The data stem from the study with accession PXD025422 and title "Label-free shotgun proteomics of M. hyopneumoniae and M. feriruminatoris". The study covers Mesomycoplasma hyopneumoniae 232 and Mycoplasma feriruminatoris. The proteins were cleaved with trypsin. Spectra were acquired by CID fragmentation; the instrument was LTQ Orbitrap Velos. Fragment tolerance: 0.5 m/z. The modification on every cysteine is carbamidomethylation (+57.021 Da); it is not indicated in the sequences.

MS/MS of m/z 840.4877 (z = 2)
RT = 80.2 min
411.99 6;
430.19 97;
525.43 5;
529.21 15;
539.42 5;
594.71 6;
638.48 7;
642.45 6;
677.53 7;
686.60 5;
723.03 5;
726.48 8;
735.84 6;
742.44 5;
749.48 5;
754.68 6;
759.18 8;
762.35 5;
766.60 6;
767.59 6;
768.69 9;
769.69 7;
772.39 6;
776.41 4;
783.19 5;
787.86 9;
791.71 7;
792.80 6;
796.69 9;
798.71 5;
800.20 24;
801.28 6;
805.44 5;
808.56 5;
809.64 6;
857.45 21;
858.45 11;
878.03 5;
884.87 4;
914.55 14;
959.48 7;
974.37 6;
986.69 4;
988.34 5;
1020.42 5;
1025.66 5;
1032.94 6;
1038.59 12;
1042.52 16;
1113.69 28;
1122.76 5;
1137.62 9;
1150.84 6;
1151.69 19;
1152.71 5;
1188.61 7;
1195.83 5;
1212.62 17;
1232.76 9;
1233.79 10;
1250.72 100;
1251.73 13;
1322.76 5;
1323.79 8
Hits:
#1 IGLAIVAQSNALVPADK (confidence 90%)
Modifications: none
Elemental formula: C75H130N20O23
Theoretical neutral mass: 1678.9618 Da
Precursor error: -0.5 ppm
Intensity explained: 55%
Bonds covered: 7 of 16
Source protein: Pyrimidine-nucleoside phosphorylase (deoA, Q601A4)
Protein positions: 146-162
Neutral mass: 1678.961 Da
Residues whose order the peaks leave open: I1-I5, S9-A11, P14-K17
Interpreted peaks: 430.19 (y4); 529.21 (y5); 539.42 (a6); 638.48 (b7); 642.45 (y6); 749.48 (b8-NH3); 766.60 (b8); 914.55 (y9); 1038.59 (b11); 1042.52 (y10); 1113.69 (y11); 1151.69 (b12); 1152.71 (b12 iso1); 1212.62 (y12); 1232.76 (b13-H2O); 1233.79 (b13-NH3); 1250.72 (b13); 1251.73 (b13 iso1)